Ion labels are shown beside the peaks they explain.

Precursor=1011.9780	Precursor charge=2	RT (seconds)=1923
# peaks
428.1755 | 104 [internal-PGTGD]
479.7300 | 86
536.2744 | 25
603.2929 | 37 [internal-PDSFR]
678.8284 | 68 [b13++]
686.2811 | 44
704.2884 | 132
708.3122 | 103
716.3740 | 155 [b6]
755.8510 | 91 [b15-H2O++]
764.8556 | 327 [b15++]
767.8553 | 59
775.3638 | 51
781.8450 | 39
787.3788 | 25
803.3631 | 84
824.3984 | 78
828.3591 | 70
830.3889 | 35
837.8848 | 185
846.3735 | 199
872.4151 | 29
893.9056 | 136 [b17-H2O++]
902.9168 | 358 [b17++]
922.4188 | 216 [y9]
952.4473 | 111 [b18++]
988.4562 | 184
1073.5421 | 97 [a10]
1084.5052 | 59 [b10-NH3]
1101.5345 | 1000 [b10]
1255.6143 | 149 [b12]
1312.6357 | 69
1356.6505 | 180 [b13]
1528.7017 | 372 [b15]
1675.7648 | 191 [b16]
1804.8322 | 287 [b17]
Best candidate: LPDSFRPSSNPGTGDFEVT
Estimated probability: 90%
Elemental formula: C88H131N23O32 | Monoisotopic mass: 2021.9330 Da | Explained intensity: 72% | Bonds covered: 8 of 18 | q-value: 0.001 | Observed mass: 2021.941 Da | Specificity: one end was not made by the enzyme | Residues whose order the peaks leave open: L1-R6, P7-N10, P11-G12, G14-D15

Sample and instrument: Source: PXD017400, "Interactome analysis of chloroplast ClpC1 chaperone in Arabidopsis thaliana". The sample analysed here came from Arabidopsis thaliana. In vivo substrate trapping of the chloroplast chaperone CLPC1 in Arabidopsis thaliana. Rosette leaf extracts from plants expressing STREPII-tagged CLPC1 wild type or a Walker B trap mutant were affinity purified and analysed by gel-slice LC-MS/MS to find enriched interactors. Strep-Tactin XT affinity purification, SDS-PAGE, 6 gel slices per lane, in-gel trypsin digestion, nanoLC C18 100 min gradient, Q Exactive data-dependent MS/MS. Recorded for this sample: material: rosette leaf, StrepTactin affinity eluate. Digestion was done with trypsin. These spectra were measured on Q Exactive.